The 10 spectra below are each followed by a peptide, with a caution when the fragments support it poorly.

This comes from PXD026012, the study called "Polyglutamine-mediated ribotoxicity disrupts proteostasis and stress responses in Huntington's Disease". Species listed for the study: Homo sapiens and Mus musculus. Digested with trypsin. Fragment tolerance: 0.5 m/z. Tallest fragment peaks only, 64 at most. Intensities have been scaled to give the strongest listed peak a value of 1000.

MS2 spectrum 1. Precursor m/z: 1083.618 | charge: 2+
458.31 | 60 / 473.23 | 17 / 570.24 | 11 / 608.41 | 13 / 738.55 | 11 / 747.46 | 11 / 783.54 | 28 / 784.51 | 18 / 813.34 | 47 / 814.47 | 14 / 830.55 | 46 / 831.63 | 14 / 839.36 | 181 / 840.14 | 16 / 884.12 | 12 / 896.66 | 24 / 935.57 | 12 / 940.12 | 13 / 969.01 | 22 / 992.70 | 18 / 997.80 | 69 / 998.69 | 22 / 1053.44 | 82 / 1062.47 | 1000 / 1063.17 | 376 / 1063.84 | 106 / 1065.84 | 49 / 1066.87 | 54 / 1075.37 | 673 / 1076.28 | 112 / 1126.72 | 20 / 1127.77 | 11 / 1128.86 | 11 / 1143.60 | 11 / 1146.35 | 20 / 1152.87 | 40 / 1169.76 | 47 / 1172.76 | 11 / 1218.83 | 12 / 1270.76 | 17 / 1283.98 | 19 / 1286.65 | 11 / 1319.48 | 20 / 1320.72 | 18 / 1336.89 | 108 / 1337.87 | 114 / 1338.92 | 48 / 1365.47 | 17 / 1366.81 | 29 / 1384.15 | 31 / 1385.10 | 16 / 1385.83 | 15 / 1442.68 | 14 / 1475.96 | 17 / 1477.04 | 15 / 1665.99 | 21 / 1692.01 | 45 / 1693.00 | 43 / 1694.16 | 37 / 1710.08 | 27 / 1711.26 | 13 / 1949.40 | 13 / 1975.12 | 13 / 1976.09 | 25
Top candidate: (carb)-GIFEALRPLETLPVEGLIR
Est. probability: 25%
Next best: none
Measured neutral mass: 2165.221 Da
Peak labels: 839.36: y15(2+), 1336.89: y12, 997.80: y9, 458.31: y4, 1169.76: b10, 830.55: b7, 1692.01: b15-NH3, 1693.00: b15-NH3 M+1, 1366.81: b12-NH3, 783.54: y7, 896.66: y8, 998.69: y9 M+1, 1126.72: y10, 1270.76: b11, 831.63: b7 M+1, 1127.77: y10 M+1

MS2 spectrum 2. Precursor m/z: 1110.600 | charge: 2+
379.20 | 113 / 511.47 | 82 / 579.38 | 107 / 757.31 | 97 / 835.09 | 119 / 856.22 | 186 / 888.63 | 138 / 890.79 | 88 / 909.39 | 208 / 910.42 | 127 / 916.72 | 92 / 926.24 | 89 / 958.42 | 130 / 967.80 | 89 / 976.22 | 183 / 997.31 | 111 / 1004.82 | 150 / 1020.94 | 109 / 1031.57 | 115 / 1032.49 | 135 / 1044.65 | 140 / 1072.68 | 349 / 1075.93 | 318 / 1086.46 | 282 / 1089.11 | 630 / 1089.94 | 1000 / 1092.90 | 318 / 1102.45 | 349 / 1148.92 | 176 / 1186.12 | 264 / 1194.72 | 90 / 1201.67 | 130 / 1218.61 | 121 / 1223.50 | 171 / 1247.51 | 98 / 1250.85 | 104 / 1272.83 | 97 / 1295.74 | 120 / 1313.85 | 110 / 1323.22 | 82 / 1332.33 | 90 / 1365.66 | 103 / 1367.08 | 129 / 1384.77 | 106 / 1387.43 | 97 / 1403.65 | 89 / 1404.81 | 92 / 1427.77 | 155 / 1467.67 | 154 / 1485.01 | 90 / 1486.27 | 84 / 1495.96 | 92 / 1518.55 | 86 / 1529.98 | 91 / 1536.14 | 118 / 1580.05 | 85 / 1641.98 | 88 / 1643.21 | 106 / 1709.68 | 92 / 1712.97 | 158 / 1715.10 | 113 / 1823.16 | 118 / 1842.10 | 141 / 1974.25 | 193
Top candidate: (carb)-LLQIIERYPEETLSLMTK
Est. probability: 80%
Next best: none
Measured neutral mass: 2219.185 Da
Peak labels: 1072.68: b8, 1102.45: parent-NH3(2+), 909.39: b7, 976.22: y16(2+), 1427.77: b11, 1467.67: y12, 1842.10: b15, 1044.65: a8, 910.42: b7 M+1, 1823.16: y15, 379.20: y3, 579.38: y5, 1709.68: y14, 1641.98: b13, 511.47: b4

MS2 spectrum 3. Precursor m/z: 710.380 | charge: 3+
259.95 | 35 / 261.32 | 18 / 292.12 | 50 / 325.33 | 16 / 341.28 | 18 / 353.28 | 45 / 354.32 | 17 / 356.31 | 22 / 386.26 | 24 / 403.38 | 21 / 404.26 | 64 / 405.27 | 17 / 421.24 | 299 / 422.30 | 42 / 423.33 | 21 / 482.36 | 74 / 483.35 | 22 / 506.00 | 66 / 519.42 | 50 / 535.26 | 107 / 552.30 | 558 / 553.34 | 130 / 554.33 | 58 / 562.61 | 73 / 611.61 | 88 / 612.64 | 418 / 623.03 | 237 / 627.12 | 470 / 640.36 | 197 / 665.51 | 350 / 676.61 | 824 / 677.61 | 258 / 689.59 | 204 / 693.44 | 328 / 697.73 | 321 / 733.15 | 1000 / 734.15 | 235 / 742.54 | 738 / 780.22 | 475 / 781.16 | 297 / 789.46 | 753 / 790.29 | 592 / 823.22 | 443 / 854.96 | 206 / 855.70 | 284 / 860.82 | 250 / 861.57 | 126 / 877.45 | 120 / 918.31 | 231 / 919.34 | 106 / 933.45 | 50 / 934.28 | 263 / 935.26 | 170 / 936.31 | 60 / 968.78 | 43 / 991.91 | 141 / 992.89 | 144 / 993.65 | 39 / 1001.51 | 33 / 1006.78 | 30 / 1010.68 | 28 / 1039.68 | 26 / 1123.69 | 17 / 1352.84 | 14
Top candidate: (carb)-FLVHNVKELEVLLMC(cam)NK
Est. probability: 70%
Next best: FLVHNVK(carb)ELEVLLMC(cam)NK, probability 15%
Protein: Large ribosomal subunit protein eL32 (RPL32, P62910)
Protein's organism: Homo sapiens
Measured neutral mass: 2128.118 Da
Peak labels (first sequence): 733.15: b12(2+), 676.61: b11(2+), 789.46: b13(2+), 552.30: y4, 627.12: b10(2+), 665.51: y5, 421.24: y3, 854.96: b14(2+) or y14-H2O(2+), 991.91: b16(2+), 553.34: y4 M+1, 877.45: y7, 535.26: y4-NH3, 562.61: b9(2+), 506.00: b8(2+), 404.26: y3-NH3, 422.30: y3 M+1, 1006.78: y8, 1010.68: b8, 403.38: b3, 261.32: y2, 1123.69: b9, 405.27: y3-NH3 M+1

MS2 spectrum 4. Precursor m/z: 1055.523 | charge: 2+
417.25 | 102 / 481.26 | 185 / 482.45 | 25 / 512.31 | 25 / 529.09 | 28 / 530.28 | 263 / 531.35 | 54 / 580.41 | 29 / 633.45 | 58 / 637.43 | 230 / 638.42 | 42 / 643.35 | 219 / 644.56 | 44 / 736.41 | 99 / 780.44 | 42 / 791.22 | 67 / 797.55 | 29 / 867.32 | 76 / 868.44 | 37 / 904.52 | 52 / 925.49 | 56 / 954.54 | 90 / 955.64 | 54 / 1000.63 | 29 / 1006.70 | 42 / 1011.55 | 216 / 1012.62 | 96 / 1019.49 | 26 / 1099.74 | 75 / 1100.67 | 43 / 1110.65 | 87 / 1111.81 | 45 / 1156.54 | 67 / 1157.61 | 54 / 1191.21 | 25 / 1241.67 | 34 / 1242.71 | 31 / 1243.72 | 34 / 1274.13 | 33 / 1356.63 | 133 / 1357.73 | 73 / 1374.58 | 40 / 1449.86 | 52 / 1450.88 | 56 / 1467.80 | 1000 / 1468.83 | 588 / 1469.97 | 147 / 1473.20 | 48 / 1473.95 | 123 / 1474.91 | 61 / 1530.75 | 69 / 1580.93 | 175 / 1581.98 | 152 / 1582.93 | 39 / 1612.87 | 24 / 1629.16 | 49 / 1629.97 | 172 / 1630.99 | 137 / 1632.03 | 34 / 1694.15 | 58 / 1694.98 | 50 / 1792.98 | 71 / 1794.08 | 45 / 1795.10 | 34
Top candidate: (cam)-DMIILPEMVGSMVGVYNGK
Est. probability: 70%
Next best: none
Measured neutral mass: 2109.031 Da
Peak labels: 1467.80: y14, 1468.83: y14 M+1, 530.28: b4, 637.43: y6, 643.35: b5, 1011.55: y10, 481.26: y4, 1580.93: y15, 1629.97: b15, 1581.98: y15 M+1, 1630.99: b15 M+1, 1356.63: b12-H2O, 1473.95: b13, 417.25: b3, 736.41: y7, 1012.62: y10 M+1, 954.54: y9, 1110.65: y11, 1099.74: b9, 1792.98: b16, 1530.75: b14, 1156.54: b10, 1474.91: b13 M+1, 955.64: y9 M+1, 1157.61: b10 M+1, 531.35: b4 M+1, 1449.86: y14-H2O, 1794.08: b16 M+1, 1111.81: y11 M+1, 1100.67: b9 M+1, 638.42: y6 M+1, 1374.58: b12, 1243.72: b11, 1241.67: y12, 1242.71: y12 M+1, 580.41: y5, 1000.63: b8, 512.31: b4-H2O, 482.45: y4 M+1, 1612.87: b15-NH3

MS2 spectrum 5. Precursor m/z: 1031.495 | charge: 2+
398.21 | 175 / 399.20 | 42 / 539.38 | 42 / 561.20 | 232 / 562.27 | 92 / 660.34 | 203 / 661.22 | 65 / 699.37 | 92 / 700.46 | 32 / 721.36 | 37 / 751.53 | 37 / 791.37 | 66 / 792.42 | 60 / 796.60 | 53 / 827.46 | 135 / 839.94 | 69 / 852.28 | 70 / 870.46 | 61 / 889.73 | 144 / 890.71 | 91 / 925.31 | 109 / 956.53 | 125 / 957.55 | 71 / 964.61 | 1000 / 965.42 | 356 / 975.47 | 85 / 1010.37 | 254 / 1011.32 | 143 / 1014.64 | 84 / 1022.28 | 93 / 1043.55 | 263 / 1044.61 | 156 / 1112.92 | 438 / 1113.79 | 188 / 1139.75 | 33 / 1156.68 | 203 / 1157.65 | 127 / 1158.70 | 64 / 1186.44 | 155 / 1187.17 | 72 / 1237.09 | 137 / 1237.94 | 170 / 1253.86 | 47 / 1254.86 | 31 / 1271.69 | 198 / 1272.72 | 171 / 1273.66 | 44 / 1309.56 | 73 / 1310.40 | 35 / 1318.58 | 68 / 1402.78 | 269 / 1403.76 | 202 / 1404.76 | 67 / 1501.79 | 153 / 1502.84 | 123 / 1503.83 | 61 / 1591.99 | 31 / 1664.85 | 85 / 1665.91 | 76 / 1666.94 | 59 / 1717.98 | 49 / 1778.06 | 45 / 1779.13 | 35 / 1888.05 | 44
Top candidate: (carb)-AAVLYVMDLSEQC(cam)GHGLR
Est. probability: 90%
Next best: none
Formula: C87H140N26O28S2
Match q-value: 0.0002
Protein: GTP-binding protein 4 (GTPBP4, Q9BZE4)
Protein's organism: Homo sapiens
Measured neutral mass: 2060.975 Da
Peak labels: 1402.78: y12, 1043.55: y9, 561.20: b5, 660.34: b6, 1156.68: y10, 1403.76: y12 M+1, 1271.69: y11, 398.21: b4, 1272.72: y11 M+1, 1044.61: y9 M+1, 1501.79: y13, 889.73: y15(2+), 827.46: y7, 1157.65: y10 M+1, 956.53: y8, 1502.84: y13 M+1, 562.27: b5 M+1, 699.37: y6, 1664.85: y14, 1665.91: y14 M+1, 957.55: y8 M+1, 791.37: b7, 661.22: b6 M+1, 1717.98: b15, 1778.06: y15, 1888.05: b17, 539.38: y5, 399.20: b4 M+1, 751.53: y13(2+), 1779.13: y15 M+1, 1139.75: y10-NH3, 700.46: y6 M+1

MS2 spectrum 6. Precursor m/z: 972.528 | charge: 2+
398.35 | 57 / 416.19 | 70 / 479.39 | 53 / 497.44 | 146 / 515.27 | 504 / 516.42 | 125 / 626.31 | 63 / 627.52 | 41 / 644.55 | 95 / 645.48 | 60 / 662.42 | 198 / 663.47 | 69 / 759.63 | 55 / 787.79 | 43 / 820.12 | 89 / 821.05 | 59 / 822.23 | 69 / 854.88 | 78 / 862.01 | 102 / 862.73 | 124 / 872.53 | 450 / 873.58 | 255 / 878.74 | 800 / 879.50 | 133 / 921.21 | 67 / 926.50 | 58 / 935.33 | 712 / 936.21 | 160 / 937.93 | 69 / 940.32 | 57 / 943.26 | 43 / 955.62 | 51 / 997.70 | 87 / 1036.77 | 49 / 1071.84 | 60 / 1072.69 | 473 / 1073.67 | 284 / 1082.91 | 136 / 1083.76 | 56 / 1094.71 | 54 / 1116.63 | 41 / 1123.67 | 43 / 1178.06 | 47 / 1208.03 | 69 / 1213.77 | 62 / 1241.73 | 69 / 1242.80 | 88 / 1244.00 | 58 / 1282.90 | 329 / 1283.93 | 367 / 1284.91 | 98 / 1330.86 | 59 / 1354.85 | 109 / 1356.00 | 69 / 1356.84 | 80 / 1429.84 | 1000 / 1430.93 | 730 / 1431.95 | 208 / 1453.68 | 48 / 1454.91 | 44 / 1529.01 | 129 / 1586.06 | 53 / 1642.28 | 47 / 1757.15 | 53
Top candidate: NSTIVFPLPIDM(ox)LQGIIG
Est. probability: 90%
Next best: none
Formula: C89H146N20O26S
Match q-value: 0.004
Protein: Stomatin (STOM, P27105)
Protein's organism: Homo sapiens
Measured neutral mass: 1943.041 Da
Cleavage: one end was not made by the enzyme
Peak labels: 1429.84: y13, 1430.93: y13 M+1, 515.27: b5, 1072.69: y10, 872.53: b8, 1282.90: y12, 1073.67: y10 M+1, 873.58: b8 M+1, 662.42: b6, 497.44: b5-H2O, 1082.91: b10, 1529.01: y14, 516.42: b5 M+1, 862.73: y8, 644.55: b6-H2O, 416.19: b4, 663.47: b6 M+1, 398.35: b4-H2O, 1083.76: b10 M+1, 759.63: b7, 1586.06: b14

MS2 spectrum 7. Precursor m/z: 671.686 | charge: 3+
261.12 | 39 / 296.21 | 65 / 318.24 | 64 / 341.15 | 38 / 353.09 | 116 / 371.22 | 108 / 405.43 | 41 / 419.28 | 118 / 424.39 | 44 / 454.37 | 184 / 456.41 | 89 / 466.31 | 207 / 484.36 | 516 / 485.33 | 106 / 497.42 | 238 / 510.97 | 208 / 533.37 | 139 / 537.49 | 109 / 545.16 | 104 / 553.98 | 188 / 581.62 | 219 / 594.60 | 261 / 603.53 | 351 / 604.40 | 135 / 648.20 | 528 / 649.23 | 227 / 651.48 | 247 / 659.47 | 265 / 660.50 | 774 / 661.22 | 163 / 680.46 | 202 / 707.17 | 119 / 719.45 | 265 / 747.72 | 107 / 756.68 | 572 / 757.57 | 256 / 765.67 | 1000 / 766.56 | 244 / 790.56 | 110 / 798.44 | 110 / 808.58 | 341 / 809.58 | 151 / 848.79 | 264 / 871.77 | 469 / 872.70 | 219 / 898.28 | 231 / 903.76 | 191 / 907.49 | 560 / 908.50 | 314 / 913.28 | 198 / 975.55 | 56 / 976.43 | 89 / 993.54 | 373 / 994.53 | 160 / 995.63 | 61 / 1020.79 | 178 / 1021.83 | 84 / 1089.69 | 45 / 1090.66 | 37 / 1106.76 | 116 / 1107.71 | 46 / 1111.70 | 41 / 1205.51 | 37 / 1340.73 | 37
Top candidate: no reliable match
Measured neutral mass: 2012.036 Da

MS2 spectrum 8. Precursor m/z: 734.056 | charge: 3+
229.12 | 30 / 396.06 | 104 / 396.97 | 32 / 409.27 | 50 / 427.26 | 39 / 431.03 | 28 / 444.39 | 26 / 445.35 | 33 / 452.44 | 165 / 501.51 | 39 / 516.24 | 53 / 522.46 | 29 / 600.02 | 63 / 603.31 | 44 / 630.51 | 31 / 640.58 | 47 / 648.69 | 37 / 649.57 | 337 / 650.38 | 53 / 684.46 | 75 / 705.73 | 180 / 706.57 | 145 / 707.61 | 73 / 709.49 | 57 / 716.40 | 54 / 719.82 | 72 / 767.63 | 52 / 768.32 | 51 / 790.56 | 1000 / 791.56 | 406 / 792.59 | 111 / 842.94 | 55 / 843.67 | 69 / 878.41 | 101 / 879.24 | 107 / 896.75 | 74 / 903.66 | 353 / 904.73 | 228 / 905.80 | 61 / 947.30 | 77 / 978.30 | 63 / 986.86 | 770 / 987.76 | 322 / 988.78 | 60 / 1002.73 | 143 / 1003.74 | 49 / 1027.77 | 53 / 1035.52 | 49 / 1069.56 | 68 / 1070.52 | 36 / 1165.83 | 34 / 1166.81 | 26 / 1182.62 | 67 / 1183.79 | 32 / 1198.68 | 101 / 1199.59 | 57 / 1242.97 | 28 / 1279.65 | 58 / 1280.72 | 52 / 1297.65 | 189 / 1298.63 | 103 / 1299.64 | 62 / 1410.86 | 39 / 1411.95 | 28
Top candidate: no reliable match
Measured neutral mass: 2199.146 Da

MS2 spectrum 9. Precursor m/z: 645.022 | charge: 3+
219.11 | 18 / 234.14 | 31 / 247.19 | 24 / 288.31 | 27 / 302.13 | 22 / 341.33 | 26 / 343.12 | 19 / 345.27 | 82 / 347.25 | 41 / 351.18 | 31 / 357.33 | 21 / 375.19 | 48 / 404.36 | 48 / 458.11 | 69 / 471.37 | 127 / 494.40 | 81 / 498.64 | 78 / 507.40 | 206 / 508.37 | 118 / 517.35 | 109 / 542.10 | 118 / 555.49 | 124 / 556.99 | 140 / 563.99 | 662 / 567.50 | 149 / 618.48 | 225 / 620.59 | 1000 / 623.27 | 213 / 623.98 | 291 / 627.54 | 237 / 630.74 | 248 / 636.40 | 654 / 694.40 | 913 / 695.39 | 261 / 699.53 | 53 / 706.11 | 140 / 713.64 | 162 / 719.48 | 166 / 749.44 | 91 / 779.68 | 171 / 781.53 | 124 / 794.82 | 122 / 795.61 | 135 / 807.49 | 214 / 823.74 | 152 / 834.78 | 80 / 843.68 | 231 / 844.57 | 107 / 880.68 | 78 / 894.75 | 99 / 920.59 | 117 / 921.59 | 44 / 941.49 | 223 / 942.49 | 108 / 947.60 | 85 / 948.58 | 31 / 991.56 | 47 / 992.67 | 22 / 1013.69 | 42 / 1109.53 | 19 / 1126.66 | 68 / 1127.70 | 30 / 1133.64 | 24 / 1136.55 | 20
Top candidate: SRLDQELK(carb)LIGEYGLR
Est. probability: 30%
Next best: (carb)-SRLDQELKLIGEYGLR, probability 10%
Measured neutral mass: 1932.044 Da
Peak labels (first sequence): 620.59: b10(2+), 694.40: y6, 563.99: b9(2+), 695.39: y6 M+1, 807.49: y7, 507.40: b8(2+), 713.64: b12(2+), 823.74: b14(2+), 794.82: b13(2+), 920.59: y8, 345.27: y3, 1126.66: b9, 404.36: y7(2+), 921.59: y8 M+1, 1013.69: b8, 1127.70: b9 M+1, 288.31: y2, 357.33: b3

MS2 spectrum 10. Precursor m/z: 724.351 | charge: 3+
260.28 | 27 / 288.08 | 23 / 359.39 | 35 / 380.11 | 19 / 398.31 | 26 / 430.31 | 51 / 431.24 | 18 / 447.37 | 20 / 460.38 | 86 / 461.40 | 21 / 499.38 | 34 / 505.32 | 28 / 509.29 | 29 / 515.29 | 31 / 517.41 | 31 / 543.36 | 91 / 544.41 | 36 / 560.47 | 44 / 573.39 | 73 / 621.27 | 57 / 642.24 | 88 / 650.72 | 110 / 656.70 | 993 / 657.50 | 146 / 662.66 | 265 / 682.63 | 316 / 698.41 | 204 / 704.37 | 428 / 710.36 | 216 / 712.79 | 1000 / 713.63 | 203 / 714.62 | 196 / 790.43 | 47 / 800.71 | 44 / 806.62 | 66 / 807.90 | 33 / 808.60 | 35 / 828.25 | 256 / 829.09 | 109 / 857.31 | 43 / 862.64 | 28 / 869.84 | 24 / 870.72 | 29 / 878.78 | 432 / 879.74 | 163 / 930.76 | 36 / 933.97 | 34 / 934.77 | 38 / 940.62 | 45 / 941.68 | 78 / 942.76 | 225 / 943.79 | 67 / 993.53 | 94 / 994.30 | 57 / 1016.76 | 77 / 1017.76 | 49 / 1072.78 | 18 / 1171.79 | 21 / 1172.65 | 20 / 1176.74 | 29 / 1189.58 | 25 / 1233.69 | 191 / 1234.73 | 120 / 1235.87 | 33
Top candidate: ADTQTYQPYNKDWIK(carb)EK
Est. probability: 85%
Next best: none
Formula: C97H143N25O32
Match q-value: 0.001
Measured neutral mass: 2170.031 Da
Peak labels: 878.78: y13(2+), 704.37: b12-H2O(2+), 682.63: y10(2+), 662.66: y15(3+), 828.25: y12(2+), 942.76: y14(2+), 543.36: y4-NH3 or y8-H2O(2+), 806.62: b13(2+), 430.31: y3-NH3, 790.43: b7-H2O, 560.47: y4, 517.41: b5, 288.08: b3, 447.37: y3, 431.24: y3-NH3 M+1